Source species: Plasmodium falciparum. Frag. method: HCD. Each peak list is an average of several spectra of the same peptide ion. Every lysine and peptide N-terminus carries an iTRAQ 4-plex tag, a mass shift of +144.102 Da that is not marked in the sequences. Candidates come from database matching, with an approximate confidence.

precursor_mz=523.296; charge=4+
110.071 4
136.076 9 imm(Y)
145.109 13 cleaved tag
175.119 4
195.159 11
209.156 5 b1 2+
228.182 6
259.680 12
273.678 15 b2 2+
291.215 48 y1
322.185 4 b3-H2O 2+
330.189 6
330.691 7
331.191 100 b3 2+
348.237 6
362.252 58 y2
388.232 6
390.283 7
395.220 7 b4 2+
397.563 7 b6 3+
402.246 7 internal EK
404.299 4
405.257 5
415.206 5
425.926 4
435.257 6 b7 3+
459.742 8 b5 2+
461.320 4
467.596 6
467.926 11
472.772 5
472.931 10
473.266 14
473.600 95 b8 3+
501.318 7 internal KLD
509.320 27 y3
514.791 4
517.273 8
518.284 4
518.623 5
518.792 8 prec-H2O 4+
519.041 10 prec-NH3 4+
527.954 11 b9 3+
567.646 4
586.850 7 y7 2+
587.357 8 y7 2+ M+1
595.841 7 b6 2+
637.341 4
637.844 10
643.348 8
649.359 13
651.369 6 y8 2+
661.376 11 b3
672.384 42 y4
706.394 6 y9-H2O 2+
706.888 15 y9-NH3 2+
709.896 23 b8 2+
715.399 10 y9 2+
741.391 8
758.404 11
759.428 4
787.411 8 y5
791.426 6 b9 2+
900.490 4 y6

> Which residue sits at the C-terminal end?
It is lysine (K).

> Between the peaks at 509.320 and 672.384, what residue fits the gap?
Difference 163.064, in line with tyrosine (Y) (residue mass 163.063).

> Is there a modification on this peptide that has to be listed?
No modification to report.

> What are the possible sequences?
KEDQEKLDYFAK, very high